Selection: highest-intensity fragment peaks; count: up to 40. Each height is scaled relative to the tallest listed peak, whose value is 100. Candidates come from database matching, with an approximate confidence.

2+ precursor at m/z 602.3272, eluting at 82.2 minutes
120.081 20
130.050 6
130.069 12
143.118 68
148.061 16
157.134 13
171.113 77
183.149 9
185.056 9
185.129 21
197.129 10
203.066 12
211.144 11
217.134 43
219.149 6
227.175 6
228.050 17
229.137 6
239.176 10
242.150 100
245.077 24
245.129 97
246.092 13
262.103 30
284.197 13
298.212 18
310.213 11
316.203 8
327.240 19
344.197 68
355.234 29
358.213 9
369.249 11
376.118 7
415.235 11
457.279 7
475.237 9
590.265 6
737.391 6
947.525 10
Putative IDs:
* AVALLPFVMNE (0.99)
Error: +2.4 ppm
Intensity explained: 84%
Source protein: Small ribosomal subunit protein bS18 (rpsR, Q73M34)
Residues: 79-89
Organism: Treponema denticola
Residues whose order the peaks leave open: A1-V2, L5-M9
Ion assignments:
242.150 → b3
245.129 → int. PF
171.113 → b2
143.118 → a2
344.197 → int. PFV
217.134 → int. PF-28
262.103 → y2
355.234 → b4
245.077 → y2-17
185.129 → int. AL
120.081 → F immonium
327.240 → a4
298.212 → int. ALL
148.061 → y1
284.197 → int. VAL
246.092 → int. MN
157.134 → int. AL-28
211.144 → int. LP
183.149 → int. LP-28
475.237 → int. PFVM
358.213 → int. LPF
376.118 → y3-17
457.279 → int. LPFV
130.050 → y1-18
227.175 → int. LL

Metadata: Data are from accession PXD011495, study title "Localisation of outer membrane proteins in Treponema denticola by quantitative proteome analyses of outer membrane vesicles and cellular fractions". Organism of origin: Treponema denticola ATCC 35405. Label-free proteomics of Treponema denticola outer membrane vesicles and cellular fractions to localise outer membrane proteins and lipoproteins. Whole cell samples are compared with other fractions across replicates. Experimental condition: strain: ATCC 35405. Digestion protease: trypsin. Instrument and fragmentation method: Q Exactive, HCD.